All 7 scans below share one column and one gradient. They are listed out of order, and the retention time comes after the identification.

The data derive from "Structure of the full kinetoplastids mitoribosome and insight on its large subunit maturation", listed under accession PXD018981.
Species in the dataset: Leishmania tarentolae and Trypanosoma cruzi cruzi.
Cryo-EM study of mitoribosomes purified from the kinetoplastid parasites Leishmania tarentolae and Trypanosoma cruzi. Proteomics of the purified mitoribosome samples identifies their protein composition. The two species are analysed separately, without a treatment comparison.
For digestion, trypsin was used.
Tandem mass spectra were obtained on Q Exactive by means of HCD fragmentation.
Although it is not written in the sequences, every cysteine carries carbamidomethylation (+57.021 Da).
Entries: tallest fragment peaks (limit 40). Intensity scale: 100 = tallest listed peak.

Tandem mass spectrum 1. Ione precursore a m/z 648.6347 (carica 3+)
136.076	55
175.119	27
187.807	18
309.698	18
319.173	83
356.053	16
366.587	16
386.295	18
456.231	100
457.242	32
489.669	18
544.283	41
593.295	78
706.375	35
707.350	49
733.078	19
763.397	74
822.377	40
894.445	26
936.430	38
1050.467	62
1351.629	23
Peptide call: RATQSYN(+0.98)NNMGLHHSGR
Chance of being right: 0.90
Alternatives: RATQSYNN(+0.98)NMGLHHSGR (0.05)
Fragment ions, taking the likeliest candidate: immonium Y 136.08, y1 175.12, y3 319.17, y4 456.23, b5 544.28, y5 593.30, y6 706.38, b6 707.35, y7 763.40, b7 822.38, y8 894.45, b8 936.43, b9 1050.47, b12 1351.63
RT (min): 34.4

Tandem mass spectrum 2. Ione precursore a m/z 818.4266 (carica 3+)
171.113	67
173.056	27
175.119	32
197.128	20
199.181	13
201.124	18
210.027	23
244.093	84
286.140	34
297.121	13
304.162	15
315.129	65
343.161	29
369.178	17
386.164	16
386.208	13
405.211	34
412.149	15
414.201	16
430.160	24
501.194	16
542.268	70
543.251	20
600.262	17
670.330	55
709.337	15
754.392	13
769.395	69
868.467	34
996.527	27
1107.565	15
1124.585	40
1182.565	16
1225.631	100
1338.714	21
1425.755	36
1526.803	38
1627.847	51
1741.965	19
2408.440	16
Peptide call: VAN(+0.98)GAADILTTSITQQVVQHTER
Chance of being right: 0.99
Alternatives: nothing close
Fragment ions: b2 171.11, N(+0.98)G internal 173.06, y1 175.12, SI internal 201.12, AN(+0.98)G internal 244.09, b3 286.14, y2 304.16, AN(+0.98)GA internal 315.13, b4 343.16, a5 386.21, y3 405.21, b5 414.20, y4 542.27, b7 600.26, y5 670.33, y6 769.40, y7 868.47, y8 996.53, y9-NH3 1107.57, y9 1124.59, y10 1225.63, y11 1338.71, y12 1425.76, y13 1526.80, y14 1627.85
RT (min): 130.8

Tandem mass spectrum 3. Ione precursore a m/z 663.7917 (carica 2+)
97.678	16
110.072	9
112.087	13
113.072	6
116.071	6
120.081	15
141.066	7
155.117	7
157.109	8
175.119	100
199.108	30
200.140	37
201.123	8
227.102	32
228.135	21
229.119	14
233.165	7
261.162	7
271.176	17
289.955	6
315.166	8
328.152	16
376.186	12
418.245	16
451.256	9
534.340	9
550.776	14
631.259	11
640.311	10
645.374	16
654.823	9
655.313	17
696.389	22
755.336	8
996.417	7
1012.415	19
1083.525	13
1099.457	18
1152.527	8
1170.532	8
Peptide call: NISPCN(+0.98)QSSYR
Chance of being right: 0.98
Alternatives: nothing close
Fragment ions: immonium R-NH3 112.09, y1-H2O 157.11, y1 175.12, a2 200.14, b2 228.14, b3 315.17, y5 640.31, y6 755.34, y8 1012.42, y9 1099.46
RT (min): 53.5

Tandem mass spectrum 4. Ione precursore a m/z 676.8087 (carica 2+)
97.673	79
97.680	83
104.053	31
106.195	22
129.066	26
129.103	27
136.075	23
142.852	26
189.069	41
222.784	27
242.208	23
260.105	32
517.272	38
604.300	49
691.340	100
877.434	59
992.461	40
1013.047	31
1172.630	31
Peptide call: MGATDSVSSPSASR
Chance of being right: 0.99
Alternatives: nothing close
Fragment ions: immonium M 104.05, GA internal 129.07, b2 189.07, b3 260.11, y5 517.27, y6 604.30, y7 691.34, y9 877.43, y10 992.46
RT (min): 43.7

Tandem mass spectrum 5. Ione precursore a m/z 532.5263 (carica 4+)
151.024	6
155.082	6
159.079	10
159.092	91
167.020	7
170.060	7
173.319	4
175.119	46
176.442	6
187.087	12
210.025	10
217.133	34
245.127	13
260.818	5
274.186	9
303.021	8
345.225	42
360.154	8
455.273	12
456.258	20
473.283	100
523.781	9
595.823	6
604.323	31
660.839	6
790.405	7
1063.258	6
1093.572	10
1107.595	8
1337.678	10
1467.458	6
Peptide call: PFDGLKHLQATEWMQAVR
Chance of being right: 0.99
Alternatives: nothing close
Fragment ions: immonium W 159.09, y1 175.12, a2 217.13, b2 245.13, y2 274.19, y3 345.23, b3 360.15, y4-H2O 455.27, y4-NH3 456.26, y4 473.28, b11-H2O²⁺ 595.82, y5 604.32, b12-NH3²⁺ 660.84, y6 790.41, b10 1107.60, b12 1337.68
RT (min): 124.9

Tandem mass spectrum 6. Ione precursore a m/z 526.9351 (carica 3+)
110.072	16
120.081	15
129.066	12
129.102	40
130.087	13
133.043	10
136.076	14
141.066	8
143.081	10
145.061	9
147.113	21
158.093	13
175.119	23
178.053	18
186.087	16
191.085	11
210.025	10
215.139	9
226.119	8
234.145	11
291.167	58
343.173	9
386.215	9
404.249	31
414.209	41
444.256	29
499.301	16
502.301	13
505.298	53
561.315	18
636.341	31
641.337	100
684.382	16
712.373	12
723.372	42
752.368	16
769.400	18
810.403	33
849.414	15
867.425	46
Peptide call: ARDALNAGSSMTLGSK
Chance of being right: 0.99
Alternatives: nothing close
Fragment ions: AG internal 129.07, y1-H2O 129.10, y1-NH3 130.09, GS internal 145.06, y1 147.11, NA-CO internal 158.09, NA internal 186.09, TL internal 215.14, y2 234.15, y3 291.17, b3 343.17, a4 386.22, y4 404.25, b4 414.21, y5 505.30, y6 636.34, b6 641.34, a7 684.38, b7 712.37, y7 723.37, b8-NH3 752.37, b8 769.40, y8 810.40, y9-H2O 849.41, y9 867.43
RT (min): 63.7

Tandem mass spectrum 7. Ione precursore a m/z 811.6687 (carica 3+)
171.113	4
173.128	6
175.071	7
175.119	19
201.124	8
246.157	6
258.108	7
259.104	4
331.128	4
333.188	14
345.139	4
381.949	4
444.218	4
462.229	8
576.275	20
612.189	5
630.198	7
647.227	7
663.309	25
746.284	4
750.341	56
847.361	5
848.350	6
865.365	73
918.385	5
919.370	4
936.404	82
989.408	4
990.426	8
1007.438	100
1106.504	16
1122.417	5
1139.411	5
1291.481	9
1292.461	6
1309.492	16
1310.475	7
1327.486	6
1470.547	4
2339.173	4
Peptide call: GSNN(+0.98)GDTGSSSSSSTVAADSSNESAR
Chance of being right: 0.85
Alternatives: GSN(+0.98)NGDTGSSSSSSTVAADSSNESAR (0.05)
Fragment ions, taking the likeliest candidate: VA internal 171.11, TV-CO internal 173.13, SS internal 175.07, y1 175.12, TV internal 201.12, y2 246.16, AAD internal 258.11, b3 259.10, SNE internal 331.13, y3 333.19, AADS internal 345.14, y4-H2O 444.22, y4 462.23, y5 576.28, b7-NH3 630.20, b7 647.23, y6 663.31, y7 750.34, y8-H2O 847.36, y8 865.37, y9-H2O 918.39, y9-NH3 919.37, y9 936.40, y10 1007.44, y11 1106.50, b13 1139.41, b15-NH3 1310.48, b15 1327.49
RT (min): 41.5